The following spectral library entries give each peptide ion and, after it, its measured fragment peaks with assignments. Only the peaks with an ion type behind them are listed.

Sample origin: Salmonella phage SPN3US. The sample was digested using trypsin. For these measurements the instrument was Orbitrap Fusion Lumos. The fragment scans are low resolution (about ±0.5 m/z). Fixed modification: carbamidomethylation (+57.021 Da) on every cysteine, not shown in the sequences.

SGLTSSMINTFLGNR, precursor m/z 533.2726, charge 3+
    120.21 100 immonium F
    175.36 50 y1
    258.20 34 b3
    341.26 24 b4-H2O
    346.28 68 y3
    359.26 31 b4
    389.26 28 b8^2+
    459.27 88 y4
    460.25 22 y4 13C
    515.27 91 b6-H2O
    606.33 50 y5
    707.34 27 y6
    821.34 42 y7
Chance of being right: 0.99

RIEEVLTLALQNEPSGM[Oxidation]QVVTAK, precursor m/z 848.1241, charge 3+
    129.19 93 a1 or y1-H2O
    147.15 98 y1
    200.18 41 y2-H2O or b3^2+
    242.12 70 a2
    319.24 69 y3
    421.43 65 b7^2+
    499.38 39 y5-H2O
    517.19 91 y5
    528.18 37 b4
    740.28 62 b6
    755.51 34 b13^2+
    823.49 69 b7-H2O
    824.47 37 b7-H2O 13C
    841.45 75 b7
    937.57 48 b8-NH3
    954.48 87 b8
    1025.68 100 b9
    1033.64 75 y10
    1034.58 56 y10 13C
    1162.63 44 y11
Chance of being right: 0.99